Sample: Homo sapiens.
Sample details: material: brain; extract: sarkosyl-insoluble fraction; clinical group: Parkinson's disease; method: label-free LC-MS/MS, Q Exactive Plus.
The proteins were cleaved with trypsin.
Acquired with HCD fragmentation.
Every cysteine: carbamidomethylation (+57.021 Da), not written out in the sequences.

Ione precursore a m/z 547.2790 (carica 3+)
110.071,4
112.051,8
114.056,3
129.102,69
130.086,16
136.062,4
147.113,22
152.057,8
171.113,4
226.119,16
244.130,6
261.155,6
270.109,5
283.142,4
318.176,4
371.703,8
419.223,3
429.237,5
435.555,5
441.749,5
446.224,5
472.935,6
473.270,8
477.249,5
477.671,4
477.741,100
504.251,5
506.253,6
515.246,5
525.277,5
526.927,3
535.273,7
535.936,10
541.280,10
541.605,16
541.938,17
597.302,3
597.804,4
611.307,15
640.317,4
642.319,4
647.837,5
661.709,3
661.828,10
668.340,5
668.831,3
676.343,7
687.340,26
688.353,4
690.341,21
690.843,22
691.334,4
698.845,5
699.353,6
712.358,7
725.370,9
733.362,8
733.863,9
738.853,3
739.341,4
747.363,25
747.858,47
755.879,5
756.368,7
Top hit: [+42.0106]-ASRGATRPNGPNTGNK
Estimated confidence: 99%
PTMs: acetylation on the N-terminus | Elemental formula: C65H110N26O24 | Theoretical neutral mass: 1638.8186 Da | Matched intensity: 47% | Bonds covered: 8 of 15 | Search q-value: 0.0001 | From protein: Ras-related protein Rab-5A (RAB5A, P20339) | Position in protein: 2-17 | Residues the ladder does not order: S2-R3, G4-R7, P8-N9, G10-N12
Interpreted peaks: 114.056 b1 | 129.102 y1-18 | 130.086 y1-17 | 147.113 y1 | 244.130 y2-17 | 261.155 y2 | 318.176 y3 | 371.703 b7^2 | 419.223 y4 | 477.249 b9^2 | 541.280 precursor-18^3 | 541.605 precursor-17^3 | 541.938 precursor-17^3 iso1 | 611.307 b12^2 | 642.319 y13^2 | 661.828 b13^2 | 687.340 y7 | 690.341 b14^2 | 690.843 b14^2 iso1 | 725.370 b7-17 | 738.853 b15-17^2 | 747.363 b15^2